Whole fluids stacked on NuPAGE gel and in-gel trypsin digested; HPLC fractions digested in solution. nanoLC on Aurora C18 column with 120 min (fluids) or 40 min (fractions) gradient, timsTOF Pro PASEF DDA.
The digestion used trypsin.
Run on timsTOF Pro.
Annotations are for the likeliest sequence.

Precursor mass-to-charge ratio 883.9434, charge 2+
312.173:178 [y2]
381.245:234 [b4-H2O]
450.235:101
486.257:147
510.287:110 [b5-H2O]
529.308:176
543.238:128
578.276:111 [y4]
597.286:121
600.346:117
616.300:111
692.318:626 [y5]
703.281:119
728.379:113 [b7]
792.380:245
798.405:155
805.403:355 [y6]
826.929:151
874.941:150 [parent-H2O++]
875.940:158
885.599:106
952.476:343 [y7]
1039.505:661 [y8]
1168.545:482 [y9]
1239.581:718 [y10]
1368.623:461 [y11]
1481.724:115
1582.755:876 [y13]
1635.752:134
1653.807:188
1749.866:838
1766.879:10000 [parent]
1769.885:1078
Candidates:
1) IATLEAESFINEHHR	almost certain, 99%
Modifications: none
Elemental formula: C77H119N23O25
Calculated mass: 1765.8747 Da
Matched intensity: 79%
Backbone bonds with an ion: 10 of 14
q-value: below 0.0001
Residues the ladder does not order: I1-A2, T3-L4, E12-H13, H14-R15